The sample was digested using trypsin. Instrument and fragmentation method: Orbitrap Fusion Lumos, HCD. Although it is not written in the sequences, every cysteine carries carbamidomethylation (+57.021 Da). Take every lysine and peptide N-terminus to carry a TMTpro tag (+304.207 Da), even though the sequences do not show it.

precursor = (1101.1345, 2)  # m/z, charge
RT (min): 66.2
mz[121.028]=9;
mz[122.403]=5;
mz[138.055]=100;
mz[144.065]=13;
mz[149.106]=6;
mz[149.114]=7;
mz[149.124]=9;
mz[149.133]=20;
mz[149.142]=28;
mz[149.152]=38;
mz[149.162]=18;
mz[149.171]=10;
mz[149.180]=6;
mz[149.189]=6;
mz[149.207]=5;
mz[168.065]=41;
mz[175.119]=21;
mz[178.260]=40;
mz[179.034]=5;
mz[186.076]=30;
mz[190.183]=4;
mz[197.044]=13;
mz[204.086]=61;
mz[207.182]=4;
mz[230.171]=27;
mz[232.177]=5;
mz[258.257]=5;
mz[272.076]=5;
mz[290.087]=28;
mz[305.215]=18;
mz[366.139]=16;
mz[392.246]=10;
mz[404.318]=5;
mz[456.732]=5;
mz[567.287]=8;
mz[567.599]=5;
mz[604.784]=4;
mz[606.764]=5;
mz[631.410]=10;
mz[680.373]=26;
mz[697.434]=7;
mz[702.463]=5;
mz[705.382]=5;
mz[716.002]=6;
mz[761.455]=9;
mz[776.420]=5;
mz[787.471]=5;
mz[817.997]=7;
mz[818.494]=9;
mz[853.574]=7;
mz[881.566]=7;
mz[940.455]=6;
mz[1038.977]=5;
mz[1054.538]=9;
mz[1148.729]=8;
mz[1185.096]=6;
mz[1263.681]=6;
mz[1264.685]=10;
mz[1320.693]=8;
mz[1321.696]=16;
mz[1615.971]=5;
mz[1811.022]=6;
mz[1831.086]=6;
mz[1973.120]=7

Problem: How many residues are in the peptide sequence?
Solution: It contains 14 residues.

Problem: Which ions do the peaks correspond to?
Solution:
175.119: y1+ +R
567.287: y4+ +QTY
680.373: y5+ +L
940.455: y7+ +ME
1263.681: y10+ +PIL
1320.693: y11+ +G
392.246: b1+ +S
881.566: b3+ +GK
1148.729: b6+ +GPI
631.410: b7++ +L
761.455: b9++ +ME
817.997: b10++ +L
853.574: a3+
305.215: cleaved tag
818.494: b10++ iso1

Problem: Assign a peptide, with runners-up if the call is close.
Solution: SGKGPILMELQTYR
ID confidence: very high

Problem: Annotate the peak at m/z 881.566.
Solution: At m/z 881.566: b3+, corresponding to the first 3 residues (SGK), charge 1+.

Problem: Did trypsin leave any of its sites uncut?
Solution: After K3; 1 in total.

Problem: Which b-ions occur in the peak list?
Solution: b1, b3, b6, b7, b9 and b10.